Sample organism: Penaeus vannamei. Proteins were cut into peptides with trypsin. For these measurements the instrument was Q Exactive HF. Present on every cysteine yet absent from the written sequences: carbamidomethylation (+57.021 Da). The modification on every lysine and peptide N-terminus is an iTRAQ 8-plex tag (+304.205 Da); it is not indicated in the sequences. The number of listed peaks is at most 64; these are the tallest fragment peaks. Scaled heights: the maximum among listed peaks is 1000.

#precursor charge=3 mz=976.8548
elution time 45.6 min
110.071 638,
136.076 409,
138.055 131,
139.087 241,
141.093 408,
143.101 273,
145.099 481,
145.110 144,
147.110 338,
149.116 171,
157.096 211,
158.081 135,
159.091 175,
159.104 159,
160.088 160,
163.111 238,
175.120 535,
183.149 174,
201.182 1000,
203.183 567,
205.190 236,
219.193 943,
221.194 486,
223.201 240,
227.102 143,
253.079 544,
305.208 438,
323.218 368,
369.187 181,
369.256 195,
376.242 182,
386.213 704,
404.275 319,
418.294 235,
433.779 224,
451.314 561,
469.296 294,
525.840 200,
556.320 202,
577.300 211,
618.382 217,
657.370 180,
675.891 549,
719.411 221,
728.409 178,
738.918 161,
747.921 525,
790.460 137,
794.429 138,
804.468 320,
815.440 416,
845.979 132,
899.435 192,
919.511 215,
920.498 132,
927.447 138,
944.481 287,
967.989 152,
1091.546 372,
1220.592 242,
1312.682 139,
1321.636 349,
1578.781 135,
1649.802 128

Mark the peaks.
175.120 → y1
369.187 → y3-NH3
369.256 → b1^2+
386.213 → y3
433.779 → b2^2+
469.296 → b3^2+
525.840 → b4^2+
556.320 → y5
618.382 → b7^2+
657.370 → y6
675.891 → b8^2+
719.411 → b9^2+
728.409 → y7
738.918 → b10-H2O^2+
747.921 → b10^2+
804.468 → b11^2+
815.440 → y8
845.979 → b12-H2O^2+
919.511 → b13^2+
927.447 → y9-NH3
944.481 → y9
1091.546 → y10
1220.592 → y11
1321.636 → y12
1578.781 → y15

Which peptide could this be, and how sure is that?
KEALGGADSGLTEFESATGIPNR
Reliability: 0.99

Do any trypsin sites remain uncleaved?
Yes; the enzyme missed 1, after K1.

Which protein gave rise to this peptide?
Hemocyanin subunit L2 (C7M84_018733, A0A423SGU8), residues 208 to 230; number of other genes with the same peptide: 5.

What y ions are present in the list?
y1, y3, y5, y6, y7, y8, y9, y10, y11, y12 and y15.

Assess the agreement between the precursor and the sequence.
The mass error is -0.8 ppm, as the calculated m/z is 976.8556.